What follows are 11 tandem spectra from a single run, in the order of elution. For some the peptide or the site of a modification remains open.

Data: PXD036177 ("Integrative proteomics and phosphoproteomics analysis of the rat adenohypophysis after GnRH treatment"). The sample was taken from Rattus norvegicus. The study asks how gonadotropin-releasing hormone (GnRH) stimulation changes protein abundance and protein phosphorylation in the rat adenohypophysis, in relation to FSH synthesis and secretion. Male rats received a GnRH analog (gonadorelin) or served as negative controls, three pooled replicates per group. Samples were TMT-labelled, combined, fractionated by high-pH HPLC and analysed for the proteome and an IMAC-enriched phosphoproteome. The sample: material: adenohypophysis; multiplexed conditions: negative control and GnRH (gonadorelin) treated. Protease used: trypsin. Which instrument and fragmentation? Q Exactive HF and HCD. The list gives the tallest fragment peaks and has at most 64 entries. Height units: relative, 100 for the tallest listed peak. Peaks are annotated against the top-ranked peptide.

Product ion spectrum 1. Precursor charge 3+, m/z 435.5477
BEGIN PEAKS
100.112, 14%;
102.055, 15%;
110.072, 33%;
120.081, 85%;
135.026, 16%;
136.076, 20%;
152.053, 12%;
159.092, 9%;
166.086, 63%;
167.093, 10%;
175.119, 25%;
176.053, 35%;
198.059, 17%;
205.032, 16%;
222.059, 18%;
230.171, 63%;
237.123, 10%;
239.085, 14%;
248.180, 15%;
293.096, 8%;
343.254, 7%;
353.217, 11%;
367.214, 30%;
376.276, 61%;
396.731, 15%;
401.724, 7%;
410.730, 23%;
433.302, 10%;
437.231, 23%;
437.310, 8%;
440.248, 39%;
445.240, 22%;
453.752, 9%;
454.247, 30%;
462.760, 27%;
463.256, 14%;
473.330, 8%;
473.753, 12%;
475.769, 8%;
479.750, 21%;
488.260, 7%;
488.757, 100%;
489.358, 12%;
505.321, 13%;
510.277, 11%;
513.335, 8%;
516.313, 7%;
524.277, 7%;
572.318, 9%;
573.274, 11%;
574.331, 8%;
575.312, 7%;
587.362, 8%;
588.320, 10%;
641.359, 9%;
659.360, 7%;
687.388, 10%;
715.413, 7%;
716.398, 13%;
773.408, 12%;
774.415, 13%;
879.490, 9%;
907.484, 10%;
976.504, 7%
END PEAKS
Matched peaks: y1 at 166.086, y2 at 237.123, b4²⁺ at 367.214, b5²⁺ at 410.730, b6 at 907.484, b6²⁺ at 454.247, b2-NH3 at 516.313, b4-H2O at 715.413, b4-NH3 at 716.398, b5-H2O²⁺ at 401.724, b6-H2O²⁺ at 445.240, a6 at 879.490, Imm-E at 102.055, Imm-F at 120.081, whole tag at 230.171
Putative peptide: [TMT6plex]-RFAESSC[Carbamidomethyl]AF isolated at M+1 (0.90)
Modified residues: a TMT 6/10/11-plex tag on the N-terminus and carbamidomethylation on C7; Backbone bonds with an ion: 5 of 8; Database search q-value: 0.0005

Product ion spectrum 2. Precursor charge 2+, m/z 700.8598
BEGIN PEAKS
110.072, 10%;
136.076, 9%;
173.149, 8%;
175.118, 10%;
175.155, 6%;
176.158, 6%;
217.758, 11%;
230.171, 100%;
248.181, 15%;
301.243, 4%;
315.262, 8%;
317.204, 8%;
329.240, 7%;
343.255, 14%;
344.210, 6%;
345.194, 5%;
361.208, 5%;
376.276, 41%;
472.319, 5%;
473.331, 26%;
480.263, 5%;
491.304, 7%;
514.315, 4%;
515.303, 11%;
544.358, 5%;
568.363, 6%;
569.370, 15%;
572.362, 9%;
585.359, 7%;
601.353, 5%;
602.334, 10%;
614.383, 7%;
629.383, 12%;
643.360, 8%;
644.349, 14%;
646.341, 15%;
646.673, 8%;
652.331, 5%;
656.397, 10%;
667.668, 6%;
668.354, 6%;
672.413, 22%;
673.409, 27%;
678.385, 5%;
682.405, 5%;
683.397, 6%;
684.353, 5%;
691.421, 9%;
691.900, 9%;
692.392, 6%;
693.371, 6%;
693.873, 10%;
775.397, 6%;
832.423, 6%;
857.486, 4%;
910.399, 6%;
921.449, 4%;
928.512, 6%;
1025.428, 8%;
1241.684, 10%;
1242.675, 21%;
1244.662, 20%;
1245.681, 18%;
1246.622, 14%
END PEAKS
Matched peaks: y1 at 376.276, y2 at 491.304, y5 at 921.449, b1 at 317.204, b2 at 480.263, b5 at 910.399, b6 at 1025.428, Imm-Y at 136.076, whole tag at 230.171
Putative peptide: [TMT6plex]-SYWEDN[Deamidated]K[TMT6plex] (0.40)

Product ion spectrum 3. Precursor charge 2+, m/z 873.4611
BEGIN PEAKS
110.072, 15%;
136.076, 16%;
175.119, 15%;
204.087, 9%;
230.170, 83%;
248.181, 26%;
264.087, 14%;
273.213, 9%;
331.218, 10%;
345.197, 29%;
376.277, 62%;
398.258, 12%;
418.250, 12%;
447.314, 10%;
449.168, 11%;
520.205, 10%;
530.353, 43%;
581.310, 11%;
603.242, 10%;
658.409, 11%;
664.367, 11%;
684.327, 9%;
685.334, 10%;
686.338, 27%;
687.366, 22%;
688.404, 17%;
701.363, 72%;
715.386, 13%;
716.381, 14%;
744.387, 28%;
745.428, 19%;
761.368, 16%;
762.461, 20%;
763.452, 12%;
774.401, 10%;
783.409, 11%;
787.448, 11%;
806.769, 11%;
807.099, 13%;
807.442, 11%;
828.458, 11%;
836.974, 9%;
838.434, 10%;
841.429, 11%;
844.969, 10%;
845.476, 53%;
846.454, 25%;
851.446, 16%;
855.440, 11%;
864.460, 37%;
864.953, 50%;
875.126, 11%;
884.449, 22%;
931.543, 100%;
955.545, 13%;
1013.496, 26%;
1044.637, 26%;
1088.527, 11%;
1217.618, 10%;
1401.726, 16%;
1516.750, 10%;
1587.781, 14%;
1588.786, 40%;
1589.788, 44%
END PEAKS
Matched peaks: none
Putative peptide: no confident match

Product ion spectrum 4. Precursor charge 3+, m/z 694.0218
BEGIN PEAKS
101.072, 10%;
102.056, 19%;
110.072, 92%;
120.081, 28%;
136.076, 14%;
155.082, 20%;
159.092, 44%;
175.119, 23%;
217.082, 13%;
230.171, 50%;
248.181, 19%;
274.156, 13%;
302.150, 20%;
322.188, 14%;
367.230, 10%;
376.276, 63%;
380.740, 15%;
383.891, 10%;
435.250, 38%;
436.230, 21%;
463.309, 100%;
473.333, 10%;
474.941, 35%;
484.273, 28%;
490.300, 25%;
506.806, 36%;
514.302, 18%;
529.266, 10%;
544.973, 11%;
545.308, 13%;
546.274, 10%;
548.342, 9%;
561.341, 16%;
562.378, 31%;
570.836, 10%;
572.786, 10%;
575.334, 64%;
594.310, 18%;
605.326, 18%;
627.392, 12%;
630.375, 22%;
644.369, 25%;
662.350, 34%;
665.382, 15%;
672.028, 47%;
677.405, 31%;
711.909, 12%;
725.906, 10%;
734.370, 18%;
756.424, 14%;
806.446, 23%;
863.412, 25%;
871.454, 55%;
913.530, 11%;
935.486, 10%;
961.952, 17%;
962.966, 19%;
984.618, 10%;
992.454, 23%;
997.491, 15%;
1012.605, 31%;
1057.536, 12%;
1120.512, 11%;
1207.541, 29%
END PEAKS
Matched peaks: y1 at 376.276, y2 at 463.309, y3 at 562.378, y4 at 677.405, y5 at 806.446, y6 at 935.486, b1 at 367.230, b2 at 514.302, b4 at 756.424, b5 at 871.454, b5²⁺ at 436.230, b6 at 1057.536, b6²⁺ at 529.266, b7²⁺ at 572.786, Imm-E at 102.056, Imm-H at 110.072, Imm-F at 120.081, Imm-W at 159.092, whole tag at 230.171
Putative peptide: [TMT6plex]-HFIEDWSEEDVSK[TMT6plex] isolated at M+1 (0.99)
Modified residues: a TMT 6/10/11-plex tag on the N-terminus and a TMT 6/10/11-plex tag on K13; Backbone bonds with an ion: 11 of 12; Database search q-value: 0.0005

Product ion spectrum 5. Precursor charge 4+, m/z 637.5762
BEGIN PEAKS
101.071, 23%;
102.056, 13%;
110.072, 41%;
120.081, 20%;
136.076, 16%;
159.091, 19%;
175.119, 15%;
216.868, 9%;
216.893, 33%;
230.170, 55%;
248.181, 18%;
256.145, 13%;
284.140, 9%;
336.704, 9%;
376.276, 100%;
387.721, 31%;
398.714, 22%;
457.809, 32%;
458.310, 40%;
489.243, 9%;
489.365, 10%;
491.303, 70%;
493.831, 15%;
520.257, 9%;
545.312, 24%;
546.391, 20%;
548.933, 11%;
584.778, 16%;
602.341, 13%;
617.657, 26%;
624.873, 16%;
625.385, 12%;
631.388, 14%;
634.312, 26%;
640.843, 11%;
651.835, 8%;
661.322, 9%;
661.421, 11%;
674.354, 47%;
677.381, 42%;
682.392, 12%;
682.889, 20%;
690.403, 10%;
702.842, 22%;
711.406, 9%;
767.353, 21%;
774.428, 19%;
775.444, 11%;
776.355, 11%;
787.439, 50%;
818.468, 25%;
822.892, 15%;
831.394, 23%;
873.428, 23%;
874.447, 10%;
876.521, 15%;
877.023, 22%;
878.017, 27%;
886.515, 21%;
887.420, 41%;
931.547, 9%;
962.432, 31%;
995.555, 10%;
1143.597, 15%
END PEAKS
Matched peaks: y1 at 376.276, y2 at 491.303, y3 at 677.381, y4 at 774.428, y4²⁺ at 387.721, y8²⁺ at 584.778, y9²⁺ at 634.312, y10²⁺ at 702.842, y11²⁺ at 767.353, y12²⁺ at 831.394, b3 at 545.312, b4 at 674.354, b5 at 787.439, b6 at 886.515, b8 at 1143.597, b9²⁺ at 640.843, b13²⁺ at 822.892, b14²⁺ at 887.420, PW-CO internal at 256.145, PW internal at 284.140, Imm-Q at 101.071, Imm-E at 102.056, Imm-H at 110.072, Imm-W at 159.091, whole tag at 230.170
Putative peptide: [TMT6plex]-LSDELVQEHVEGGEPWDK[TMT6plex] plus a sodium ion in place of a proton (+21.982 Da), site not determined (0.90)

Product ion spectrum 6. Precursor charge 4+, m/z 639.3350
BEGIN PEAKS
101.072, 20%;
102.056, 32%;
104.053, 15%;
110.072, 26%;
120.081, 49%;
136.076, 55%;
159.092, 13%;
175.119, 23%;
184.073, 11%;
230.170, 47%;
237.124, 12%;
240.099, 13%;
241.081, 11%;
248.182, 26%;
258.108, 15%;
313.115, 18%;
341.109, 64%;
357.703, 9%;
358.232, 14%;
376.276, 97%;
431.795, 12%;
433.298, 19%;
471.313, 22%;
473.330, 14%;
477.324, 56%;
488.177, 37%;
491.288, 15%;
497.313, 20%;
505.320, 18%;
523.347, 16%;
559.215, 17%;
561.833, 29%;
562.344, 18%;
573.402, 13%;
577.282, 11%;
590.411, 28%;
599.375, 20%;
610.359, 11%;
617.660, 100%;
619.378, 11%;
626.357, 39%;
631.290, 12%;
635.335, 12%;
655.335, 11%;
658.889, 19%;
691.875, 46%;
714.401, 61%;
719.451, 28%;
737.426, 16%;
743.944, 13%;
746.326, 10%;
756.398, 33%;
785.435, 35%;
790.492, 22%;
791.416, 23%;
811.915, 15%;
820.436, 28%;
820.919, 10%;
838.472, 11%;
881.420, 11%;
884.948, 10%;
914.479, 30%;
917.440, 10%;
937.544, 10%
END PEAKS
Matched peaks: y1 at 376.276, y2 at 505.320, y3²⁺ at 431.795, y4²⁺ at 497.313, y5²⁺ at 561.833, y6²⁺ at 626.357, y7²⁺ at 691.875, y8²⁺ at 756.398, y9²⁺ at 820.436, y10²⁺ at 884.948, b1 at 358.232, b2 at 471.313, b3 at 599.375, b4 at 714.401, b5 at 785.435, b6 at 914.479, y9-NH3²⁺ at 811.915, Imm-Q at 101.072, Imm-E at 102.056, Imm-M at 104.053, whole tag at 230.170
Putative peptide: [TMT6plex]-QLQDAEQEMEEMK[TMT6plex]EK[TMT6plex] isolated at M+1 (0.98)
Modified residues: a TMT 6/10/11-plex tag on the N-terminus, a TMT 6/10/11-plex tag on K13 and a TMT 6/10/11-plex tag on K15; Backbone bonds with an ion: 14 of 14; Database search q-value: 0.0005

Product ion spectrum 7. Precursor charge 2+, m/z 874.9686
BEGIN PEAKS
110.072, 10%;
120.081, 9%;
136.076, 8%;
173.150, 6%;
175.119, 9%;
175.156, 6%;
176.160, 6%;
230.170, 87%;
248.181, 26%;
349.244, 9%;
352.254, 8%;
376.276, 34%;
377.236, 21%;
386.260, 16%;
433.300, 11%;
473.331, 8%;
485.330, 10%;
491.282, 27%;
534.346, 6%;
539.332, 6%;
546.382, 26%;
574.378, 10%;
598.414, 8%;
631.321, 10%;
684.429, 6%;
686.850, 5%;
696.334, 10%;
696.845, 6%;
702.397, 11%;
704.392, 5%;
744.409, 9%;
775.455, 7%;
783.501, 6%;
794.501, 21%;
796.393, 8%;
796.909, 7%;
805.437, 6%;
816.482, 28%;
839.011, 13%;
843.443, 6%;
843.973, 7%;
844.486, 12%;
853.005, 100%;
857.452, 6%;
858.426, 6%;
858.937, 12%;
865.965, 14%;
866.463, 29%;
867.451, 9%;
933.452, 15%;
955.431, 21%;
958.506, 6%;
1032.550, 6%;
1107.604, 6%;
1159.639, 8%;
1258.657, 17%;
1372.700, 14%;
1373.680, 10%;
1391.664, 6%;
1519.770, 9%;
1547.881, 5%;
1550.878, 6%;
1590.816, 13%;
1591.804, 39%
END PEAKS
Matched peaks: y1 at 376.276, y2 at 433.300, y3 at 534.346, y5 at 794.501, y7 at 1032.550, y9 at 1258.657, y10 at 1372.700, y10²⁺ at 686.850, b1 at 377.236, b2 at 491.282, b6 at 955.431, b10 at 1373.680, a1 at 349.244, prec-H2O²⁺ at 865.965, prec-NH3²⁺ at 866.463, Imm-F at 120.081, whole tag at 230.170
Putative peptide: [TMT6plex]-FNPETDFLTGK[TMT6plex] plus a sodium ion in place of a proton (+21.982 Da), site not determined (0.90)

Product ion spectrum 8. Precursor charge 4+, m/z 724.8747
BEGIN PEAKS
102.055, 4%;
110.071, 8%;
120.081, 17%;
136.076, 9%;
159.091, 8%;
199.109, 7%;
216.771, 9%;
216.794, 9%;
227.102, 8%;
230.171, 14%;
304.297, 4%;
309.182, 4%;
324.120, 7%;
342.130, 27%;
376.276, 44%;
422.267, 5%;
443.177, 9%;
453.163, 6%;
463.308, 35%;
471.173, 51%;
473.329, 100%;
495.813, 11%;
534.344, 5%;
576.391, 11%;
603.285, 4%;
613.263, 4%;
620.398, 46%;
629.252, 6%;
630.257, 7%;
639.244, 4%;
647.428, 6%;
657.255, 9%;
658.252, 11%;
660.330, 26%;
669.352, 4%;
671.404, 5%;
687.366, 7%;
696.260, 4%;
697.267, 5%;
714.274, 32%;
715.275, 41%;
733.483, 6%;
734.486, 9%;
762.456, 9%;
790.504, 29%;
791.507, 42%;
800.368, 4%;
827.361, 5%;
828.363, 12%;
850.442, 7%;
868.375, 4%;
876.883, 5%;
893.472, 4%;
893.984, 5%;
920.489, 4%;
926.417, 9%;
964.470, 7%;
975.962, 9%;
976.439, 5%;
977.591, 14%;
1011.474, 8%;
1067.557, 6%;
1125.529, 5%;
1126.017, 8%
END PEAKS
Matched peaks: y1 at 376.276, y2 at 463.308, y3 at 576.391, y4 at 647.428, y5 at 762.456, y15²⁺ at 893.472, b4 at 687.366, b7 at 964.470, b4-H2O at 669.352, Imm-F at 120.081, Imm-Y at 136.076, whole tag at 230.171
Putative peptide: [TMT6plex]-QQNSYGGFSSTQDTVVALDALSK[TMT6plex] + a sodium ion in place of a proton (+21.982 Da) (site open) (0.40)

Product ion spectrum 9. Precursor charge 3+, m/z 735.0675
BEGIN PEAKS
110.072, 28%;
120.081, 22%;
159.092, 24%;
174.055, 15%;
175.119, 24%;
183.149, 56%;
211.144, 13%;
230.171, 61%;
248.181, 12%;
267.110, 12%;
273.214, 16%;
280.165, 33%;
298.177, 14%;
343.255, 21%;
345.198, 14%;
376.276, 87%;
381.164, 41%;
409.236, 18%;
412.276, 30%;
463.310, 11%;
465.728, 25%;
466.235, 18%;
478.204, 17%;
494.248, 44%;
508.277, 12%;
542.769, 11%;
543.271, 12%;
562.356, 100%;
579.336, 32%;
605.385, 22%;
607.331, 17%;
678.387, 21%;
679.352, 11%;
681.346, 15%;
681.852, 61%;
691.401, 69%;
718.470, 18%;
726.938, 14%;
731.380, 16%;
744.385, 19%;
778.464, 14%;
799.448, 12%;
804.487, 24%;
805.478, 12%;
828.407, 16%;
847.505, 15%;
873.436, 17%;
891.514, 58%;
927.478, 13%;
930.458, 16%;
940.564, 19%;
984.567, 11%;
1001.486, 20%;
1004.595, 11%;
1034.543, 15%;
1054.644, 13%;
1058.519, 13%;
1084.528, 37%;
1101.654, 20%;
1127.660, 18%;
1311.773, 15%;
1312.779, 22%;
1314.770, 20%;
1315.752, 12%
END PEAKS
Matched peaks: y1 at 376.276, y2 at 562.356, y3 at 691.401, y4 at 804.487, y5 at 891.514, y6 at 1004.595, y7 at 1101.654, b1 at 381.164, b2 at 494.248, b3 at 607.331, b4 at 744.385, b5 at 873.436, b6 at 930.458, b6²⁺ at 465.728, b7 at 1001.486, b8-H2O at 1084.528, b8-H2O²⁺ at 542.769, a3 at 579.336, PI-CO internal at 183.149, PI internal at 211.144, HE internal at 267.110, PIS-H2O internal at 280.165, PIS internal at 298.177, Imm-H at 110.072, Imm-W at 159.092, whole tag at 230.171, b8-H2O²⁺+i at 543.271
Putative peptide: [TMT6plex]-C[Trioxidation]LIHEGATPISLEWK[TMT6plex] (0.90)
Modified residues: a TMT 6/10/11-plex tag on the N-terminus, trioxidation on C1 and a TMT 6/10/11-plex tag on K15; Precursor mass error: +2.1 ppm; Backbone bonds with an ion: 14 of 14; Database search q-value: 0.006

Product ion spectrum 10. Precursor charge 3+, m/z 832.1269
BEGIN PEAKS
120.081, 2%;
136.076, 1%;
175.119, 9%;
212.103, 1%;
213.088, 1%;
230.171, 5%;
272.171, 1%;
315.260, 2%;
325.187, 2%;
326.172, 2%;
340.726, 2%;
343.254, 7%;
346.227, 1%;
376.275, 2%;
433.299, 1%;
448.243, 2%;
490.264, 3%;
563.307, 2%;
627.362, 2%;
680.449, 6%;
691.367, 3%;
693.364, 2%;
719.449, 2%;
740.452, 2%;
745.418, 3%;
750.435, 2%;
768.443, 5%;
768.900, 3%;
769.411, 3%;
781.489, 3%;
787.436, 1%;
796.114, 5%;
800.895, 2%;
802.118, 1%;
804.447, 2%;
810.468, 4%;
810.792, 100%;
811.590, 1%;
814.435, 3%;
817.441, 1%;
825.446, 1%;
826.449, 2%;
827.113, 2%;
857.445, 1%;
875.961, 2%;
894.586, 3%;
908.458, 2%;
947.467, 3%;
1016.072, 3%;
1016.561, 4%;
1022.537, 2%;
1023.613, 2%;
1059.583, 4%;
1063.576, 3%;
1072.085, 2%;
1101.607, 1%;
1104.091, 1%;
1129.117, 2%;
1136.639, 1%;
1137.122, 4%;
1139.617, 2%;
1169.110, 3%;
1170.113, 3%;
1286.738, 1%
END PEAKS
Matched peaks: y1 at 175.119, y6 at 680.449, y6²⁺ at 340.726, y7 at 781.489, y8 at 894.586, y19²⁺ at 1016.072, y20²⁺ at 1059.583, b3 at 563.307, b4 at 691.367, y14-NH3²⁺ at 745.418, prec-CH4SO³⁺ at 810.792, prec-NH3³⁺ at 826.449, Imm-F at 120.081, whole tag at 230.171
Putative peptide: [TMT6plex]-M[Oxidation]SVQPTVSLGGFEITPPVVLR + a sodium ion in place of a proton (+21.982 Da) (site open) (0.40)

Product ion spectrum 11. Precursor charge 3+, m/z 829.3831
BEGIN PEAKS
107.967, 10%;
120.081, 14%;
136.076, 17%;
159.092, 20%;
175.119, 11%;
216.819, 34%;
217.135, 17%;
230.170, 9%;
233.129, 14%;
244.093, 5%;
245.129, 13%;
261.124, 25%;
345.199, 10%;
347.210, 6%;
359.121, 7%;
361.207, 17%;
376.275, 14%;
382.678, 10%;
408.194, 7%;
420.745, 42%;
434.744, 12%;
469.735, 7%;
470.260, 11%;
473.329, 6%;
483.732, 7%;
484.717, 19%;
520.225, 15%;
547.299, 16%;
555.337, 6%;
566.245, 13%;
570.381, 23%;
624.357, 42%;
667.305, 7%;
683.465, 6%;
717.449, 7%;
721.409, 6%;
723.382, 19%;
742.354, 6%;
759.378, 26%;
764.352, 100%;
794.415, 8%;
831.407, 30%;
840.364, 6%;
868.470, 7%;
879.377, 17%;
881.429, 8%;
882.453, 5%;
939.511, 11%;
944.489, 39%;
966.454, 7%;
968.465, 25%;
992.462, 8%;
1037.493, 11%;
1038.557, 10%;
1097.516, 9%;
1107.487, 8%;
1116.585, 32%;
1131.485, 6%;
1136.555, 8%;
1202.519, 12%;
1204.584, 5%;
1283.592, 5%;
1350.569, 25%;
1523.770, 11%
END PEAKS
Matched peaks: y1 at 175.119, y4 at 520.225, y5 at 667.305, y6 at 764.352, y6²⁺ at 382.678, y7 at 879.377, y8 at 992.462, y9 at 1107.487, y12 at 1350.569, b1 at 345.199, b3 at 555.337, b6 at 966.454, b7 at 1037.493, b8 at 1136.555, b4-H3PO4 at 624.357, b5-H3PO4 at 721.409, b6-H3PO4 at 868.470, b7-H3PO4 at 939.511, GGE internal at 244.093, GGED internal at 359.121, Imm-F at 120.081, whole tag at 230.170
Putative peptide: [TMT6plex]-DPLS[Phospho]PFAVGGEDLDPFGC[Carbamidomethyl]QR (0.98)
Modified residues: a TMT 6/10/11-plex tag on the N-terminus, phosphorylation on S4 and carbamidomethylation on C18; Precursor mass error: +3.5 ppm; Backbone bonds with an ion: 12 of 19; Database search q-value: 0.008